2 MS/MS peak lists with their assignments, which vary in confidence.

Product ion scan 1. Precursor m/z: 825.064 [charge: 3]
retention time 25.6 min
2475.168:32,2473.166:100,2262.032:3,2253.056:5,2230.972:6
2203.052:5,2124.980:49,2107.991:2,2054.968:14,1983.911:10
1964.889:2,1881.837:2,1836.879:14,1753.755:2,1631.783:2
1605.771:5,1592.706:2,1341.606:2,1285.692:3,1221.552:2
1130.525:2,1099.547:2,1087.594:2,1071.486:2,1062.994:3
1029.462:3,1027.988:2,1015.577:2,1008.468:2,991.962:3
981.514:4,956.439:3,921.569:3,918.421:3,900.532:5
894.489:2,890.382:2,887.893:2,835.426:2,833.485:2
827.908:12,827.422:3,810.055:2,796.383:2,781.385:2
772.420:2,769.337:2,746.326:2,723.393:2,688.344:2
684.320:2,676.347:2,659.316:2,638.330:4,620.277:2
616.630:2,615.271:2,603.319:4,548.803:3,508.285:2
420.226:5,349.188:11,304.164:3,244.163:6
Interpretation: [+57.0215]-YKAAFTEC[+57.0215]C[+57.0215]QAADKAAC[+57.0215]LLPK, probability 65%; or YK[+57.0215]AAFTEC[+57.0215]C[+57.0215]QAADKAAC[+57.0215]LLPK, probability 20%
The fragments leave the site open.
From protein: Albumin (ALB, P02768)
Taxon: Homo sapiens
Annotated peaks, taking the likeliest candidate: y2 244.163 | y8 900.532 | y9 1015.577 | y9^2+ 508.285 | y12 1285.692 | y14 1605.771 | y16^2+ 918.421 | y17^2+ 991.962 | y19 2124.980 | y19^2+ 1062.994 | y20 2253.056 | b2 349.188 | b3 420.226 | b5 638.330 | y17-H2O 1964.889 | y19-NH3 2107.991 | precursor 2473.166

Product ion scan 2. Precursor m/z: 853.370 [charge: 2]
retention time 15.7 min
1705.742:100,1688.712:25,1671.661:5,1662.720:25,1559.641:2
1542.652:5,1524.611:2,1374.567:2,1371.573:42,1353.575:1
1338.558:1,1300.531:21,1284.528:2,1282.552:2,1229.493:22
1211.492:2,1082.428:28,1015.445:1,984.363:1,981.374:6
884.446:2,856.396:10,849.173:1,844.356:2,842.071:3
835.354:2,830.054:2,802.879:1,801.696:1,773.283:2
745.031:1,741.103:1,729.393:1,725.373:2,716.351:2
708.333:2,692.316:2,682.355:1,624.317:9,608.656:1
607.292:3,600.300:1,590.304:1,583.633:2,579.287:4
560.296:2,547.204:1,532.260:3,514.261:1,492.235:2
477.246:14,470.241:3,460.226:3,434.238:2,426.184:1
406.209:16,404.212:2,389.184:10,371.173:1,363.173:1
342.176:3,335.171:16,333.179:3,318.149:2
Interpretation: YK[+43.0058]AAFTEC[+57.0215]C[+57.0215]QAADK, probability 75%; or [+43.0058]-YKAAFTEC[+57.0215]C[+57.0215]QAADK, probability 15%
The fragments leave the site open.
From protein: Albumin (ALB, P02768)
Taxon: Homo sapiens
Annotated peaks, taking the likeliest candidate: y3 333.179 | y4 404.212 | y6 692.316 | y8 981.374 | y9 1082.428 | y10 1229.493 | y11 1300.531 | y12 1371.573 | y13 1542.652 | b2 335.171 | b3 406.209 | b4 477.246 | b5 624.317 | b6 725.373 | b13 1559.641 | y5-H2O 514.261 | y10-H2O 1211.492 | y12-H2O 1353.575 | b2-NH3 318.149 | b3-NH3 389.184 | b4-NH3 460.226 | b5-NH3 607.292 | b6-NH3 708.333 | b10-H2O 1284.528 | precursor-H2O^2+ 844.356 | precursor 1705.742

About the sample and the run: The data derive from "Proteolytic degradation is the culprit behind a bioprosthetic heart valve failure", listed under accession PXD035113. The biological source of the sample is Homo sapiens. The study asks which factors drive structural valve deterioration of bioprosthetic heart valves fixed with ethylene glycol diglycidyl ether (EGDE) instead of glutaraldehyde. Proteomes of EGDE-treated bioprosthetic valves explanted because of structural valve deterioration were compared with native aortic valves excised for calcific aortic valve disease. Leaflet tissue homogenised in T-PER with protease inhibitors, acetone precipitation, urea, DTT/iodoacetamide, trypsin digestion, C18 ZipTip desalting; nanoUHPLC C18 (Bruker Fifteen column), timsTOF Pro DDA-PASEF, positive mode. Protease: trypsin.